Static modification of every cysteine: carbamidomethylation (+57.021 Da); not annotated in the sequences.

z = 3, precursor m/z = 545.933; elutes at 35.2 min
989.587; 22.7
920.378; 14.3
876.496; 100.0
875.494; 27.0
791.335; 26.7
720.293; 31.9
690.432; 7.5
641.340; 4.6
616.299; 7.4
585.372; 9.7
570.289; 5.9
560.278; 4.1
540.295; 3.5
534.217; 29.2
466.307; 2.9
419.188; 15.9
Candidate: FKPVIMEAWDEDR (very strong)
Matched intensity: 41% | Bonds covered: 6 of 12 | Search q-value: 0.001 | Taxon: Arabidopsis thaliana | Neutral mass: 1634.777 Da | Residues whose order the peaks leave open: F1-I5, E11-R13
Identified fragments: 419.188 -> y3 | 534.217 -> y4 | 720.293 -> y5 | 791.335 -> y6 | 920.378 -> y7 | 585.372 -> b5

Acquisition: The analysed material came from Arabidopsis thaliana. Recorded for this sample: strain: Col-0; time: 2.5 weeks growth; medium: soil, 16 hour photoperiod. The sample was digested using trypsin. Acquisition instrument: Q Exactive.